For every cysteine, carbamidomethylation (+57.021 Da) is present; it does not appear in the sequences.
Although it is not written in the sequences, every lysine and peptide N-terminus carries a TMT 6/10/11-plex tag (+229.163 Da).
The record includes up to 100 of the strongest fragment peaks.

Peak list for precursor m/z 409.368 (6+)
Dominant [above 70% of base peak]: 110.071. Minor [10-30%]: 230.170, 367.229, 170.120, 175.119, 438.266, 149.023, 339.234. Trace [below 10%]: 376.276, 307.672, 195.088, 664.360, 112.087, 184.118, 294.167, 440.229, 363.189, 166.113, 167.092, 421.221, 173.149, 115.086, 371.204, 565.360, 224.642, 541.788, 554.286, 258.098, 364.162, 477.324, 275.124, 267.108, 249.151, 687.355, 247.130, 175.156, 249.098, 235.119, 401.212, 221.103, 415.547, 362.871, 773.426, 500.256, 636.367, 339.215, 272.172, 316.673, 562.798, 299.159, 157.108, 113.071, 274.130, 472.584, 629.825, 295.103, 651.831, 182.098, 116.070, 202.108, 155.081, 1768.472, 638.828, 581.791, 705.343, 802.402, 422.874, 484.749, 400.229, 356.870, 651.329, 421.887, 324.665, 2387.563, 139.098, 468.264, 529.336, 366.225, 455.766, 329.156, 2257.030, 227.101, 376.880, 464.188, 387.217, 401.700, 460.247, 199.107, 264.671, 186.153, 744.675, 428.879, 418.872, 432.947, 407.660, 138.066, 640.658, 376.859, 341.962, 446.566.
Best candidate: HAPEHHPGHGDRLS(+79.97)PGERR (confidence 0.90)
Molecular formula: C97[13C]4H157N37[15N]O32P; Monoisotopic mass: 2450.1668 Da; Bonds covered: 7 of 18; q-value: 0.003; Taxon: Homo sapiens; Measured neutral mass: 2450.164 Da; Order taken from the database: P3-E4, H6-S14, P15-E17
Annotated peaks: {"110.071": "immonium H", "112.087": "immonium R-NH3", "155.081": "int. PG", "157.108": "y1-H2O", "166.113": "y2²⁺", "167.092": "int. GH-CO", "175.119": "y1", "184.118": "b1²⁺", "195.088": "int. GH", "199.107": "int. PE-CO", "227.101": "int. PE", "230.170": "whole tag", "235.119": "int. HP", "247.130": "int. HH-CO", "249.098": "int. EH-H2O", "267.108": "int. EH", "275.124": "int. HH", "299.159": "y5-NH3²⁺", "307.672": "y5²⁺", "329.156": "int. GDR", "339.234": "a1", "364.162": "int. PEH", "367.229": "b1", "401.212": "b5²⁺", "438.266": "b2", "464.188": "int. PGHGD", "500.256": "y4-NH3", "562.798": "y10-H3PO4²⁺", "636.367": "a4", "664.360": "b4"}

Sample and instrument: In terms of species, the sample is from Homo sapiens. Recorded for this sample: strain: HuCCT1; material: biliary tract cancer cells; extract: IMAC phosphopeptide enrichment. Digestion enzyme: trypsin. Which instrument? Q Exactive.